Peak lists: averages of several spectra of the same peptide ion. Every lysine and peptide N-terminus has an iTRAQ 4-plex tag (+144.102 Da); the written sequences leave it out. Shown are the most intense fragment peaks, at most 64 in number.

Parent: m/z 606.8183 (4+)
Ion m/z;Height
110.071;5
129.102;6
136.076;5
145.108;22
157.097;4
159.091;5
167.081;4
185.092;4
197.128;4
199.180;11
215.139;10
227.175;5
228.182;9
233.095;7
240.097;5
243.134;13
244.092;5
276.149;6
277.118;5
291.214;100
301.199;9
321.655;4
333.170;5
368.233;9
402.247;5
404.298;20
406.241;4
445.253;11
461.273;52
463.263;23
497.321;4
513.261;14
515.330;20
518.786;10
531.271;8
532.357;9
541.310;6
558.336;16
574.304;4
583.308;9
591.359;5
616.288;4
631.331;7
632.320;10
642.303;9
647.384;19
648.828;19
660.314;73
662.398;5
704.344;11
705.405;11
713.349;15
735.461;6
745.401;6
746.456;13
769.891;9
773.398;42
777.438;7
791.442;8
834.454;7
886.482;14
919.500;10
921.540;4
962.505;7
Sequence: MGPTELLIEMEDWKGDK, probability 99%
Elemental formula: C99[13C]9H174N23[15N]3O32S2
Intensity explained: 68%
Order not shown by the fragments: P3-T4
Fragment annotation: {"291.214": "y1", "660.314": "b5", "461.273": "y5++", "773.398": "b6", "463.263": "y3", "145.108": "whole tag", "648.828": "y8++", "713.349": "y9++", "886.482": "b7", "513.261": "b4-H2O", "243.134": "internal EL", "445.253": "y3-H2O", "704.344": "y9-H2O++", "199.180": "internal LL-CO", "632.320": "a5", "518.786": "y6++", "215.139": "internal EL-CO", "368.233": "y4++", "769.891": "y10++", "583.308": "y7++", "642.303": "b5-H2O", "531.271": "b4", "631.331": "internal DWKG", "735.461": "y4", "276.149": "b1", "745.401": "a6", "159.091": "immonium W", "227.175": "internal LL", "333.170": "b2", "921.540": "y5", "574.304": "y7-H2O++", "406.241": "y2"}

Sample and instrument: The sample analysed here came from Plasmodium falciparum. For these spectra the fragmentation method was HCD.